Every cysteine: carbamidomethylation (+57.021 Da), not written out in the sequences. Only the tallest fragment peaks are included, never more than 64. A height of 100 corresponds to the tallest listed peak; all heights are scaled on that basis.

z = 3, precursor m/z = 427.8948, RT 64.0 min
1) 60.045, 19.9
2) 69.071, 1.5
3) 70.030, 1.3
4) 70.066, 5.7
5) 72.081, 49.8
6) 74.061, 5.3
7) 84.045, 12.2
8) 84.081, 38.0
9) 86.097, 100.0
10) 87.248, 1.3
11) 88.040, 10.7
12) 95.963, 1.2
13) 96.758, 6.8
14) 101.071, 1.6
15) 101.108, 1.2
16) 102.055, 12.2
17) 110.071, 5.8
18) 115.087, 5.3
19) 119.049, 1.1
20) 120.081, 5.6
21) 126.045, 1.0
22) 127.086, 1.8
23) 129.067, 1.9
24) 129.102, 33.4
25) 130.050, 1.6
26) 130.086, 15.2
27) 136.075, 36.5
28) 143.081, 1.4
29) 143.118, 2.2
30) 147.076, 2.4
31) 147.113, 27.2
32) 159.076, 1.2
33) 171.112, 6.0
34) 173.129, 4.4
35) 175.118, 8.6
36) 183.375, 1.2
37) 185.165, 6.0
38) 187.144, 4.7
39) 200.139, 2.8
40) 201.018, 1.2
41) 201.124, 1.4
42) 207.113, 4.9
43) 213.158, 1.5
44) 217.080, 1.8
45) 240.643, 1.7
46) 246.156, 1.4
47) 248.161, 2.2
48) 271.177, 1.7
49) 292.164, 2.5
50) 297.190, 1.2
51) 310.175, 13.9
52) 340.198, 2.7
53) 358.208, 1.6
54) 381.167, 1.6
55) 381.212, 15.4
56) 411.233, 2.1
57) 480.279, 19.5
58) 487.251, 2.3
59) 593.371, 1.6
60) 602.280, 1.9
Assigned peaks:
- 86.097: L/I immonium
- 72.081: V immonium
- 84.081: K-NH3 immonium
- 136.075: Y immonium
- 129.102: y1-H2O
- 147.113: y1
- 60.045: S immonium
- 480.279: y4
- 381.212: y3
- 130.086: y1-NH3
- 310.175: y2
- 102.055: E immonium
- 84.045: E-H2O immonium
- 88.040: D immonium
- 185.165: int. LV-CO
- 171.112: int. VA
- 74.061: y1 2+
- 115.087: int. AA-CO
- 173.129: int. SL-CO
- 200.139: b2
- 340.198: b4-H2O
- 292.164: y2-H2O
- 147.076: y2-NH3 2+
- 487.251: b5
- 143.118: int. VA-CO
- 602.280: b6
- 127.086: b3-H2O 2+
- 217.080: int. SE
- 271.177: b3
- 240.643: y4 2+
- 358.208: b4
- 593.371: y5
- 213.158: int. LV
- 201.124: int. SL
- 143.081: int. AA
- 159.076: int. AS
- 101.108: a1
- 297.190: y5 2+
ID: KAASEDSLVAYK 0.99
Error: +1.0 ppm
Share of listed intensity explained: 88%
Backbone bonds with an ion: 10 of 11
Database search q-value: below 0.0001
Protein: 14-3-3 protein epsilon (TRIADDRAFT_63383, B3S6H3)
Observed mass: 1280.663 Da
Residues whose order the peaks leave open: K1-A2

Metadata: Taxonomy: Trichoplax sp. H2. Conditions of this sample: material: whole animals. The peptides come from proteins digested with trypsin. Acquisition details: instrument Q Exactive, fragmentation HCD.